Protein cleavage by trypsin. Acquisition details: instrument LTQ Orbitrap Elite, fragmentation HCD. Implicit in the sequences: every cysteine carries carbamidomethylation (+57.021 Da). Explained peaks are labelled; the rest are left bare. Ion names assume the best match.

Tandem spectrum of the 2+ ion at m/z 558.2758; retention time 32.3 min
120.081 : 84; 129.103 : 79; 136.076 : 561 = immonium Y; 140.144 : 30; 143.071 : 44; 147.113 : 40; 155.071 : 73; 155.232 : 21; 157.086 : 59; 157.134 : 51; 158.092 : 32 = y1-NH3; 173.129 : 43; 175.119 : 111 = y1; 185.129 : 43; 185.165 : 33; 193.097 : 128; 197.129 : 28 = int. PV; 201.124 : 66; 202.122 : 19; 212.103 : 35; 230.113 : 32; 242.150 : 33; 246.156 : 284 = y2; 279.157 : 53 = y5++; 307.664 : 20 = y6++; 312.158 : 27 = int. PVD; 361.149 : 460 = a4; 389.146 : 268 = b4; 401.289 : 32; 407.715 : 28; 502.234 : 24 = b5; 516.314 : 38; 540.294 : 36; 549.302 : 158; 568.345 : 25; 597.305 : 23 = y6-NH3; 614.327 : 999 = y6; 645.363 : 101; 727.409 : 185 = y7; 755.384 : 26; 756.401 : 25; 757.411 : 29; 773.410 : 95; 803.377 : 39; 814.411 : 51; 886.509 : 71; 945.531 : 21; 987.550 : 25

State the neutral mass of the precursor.
Computed: 1114.537 Da. Method: (m/z − 1.00728) × 2.

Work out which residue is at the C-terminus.
R, arginine.

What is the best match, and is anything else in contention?
  [Gln->pyro-Glu]-QGGYLGPVDAR - 0.98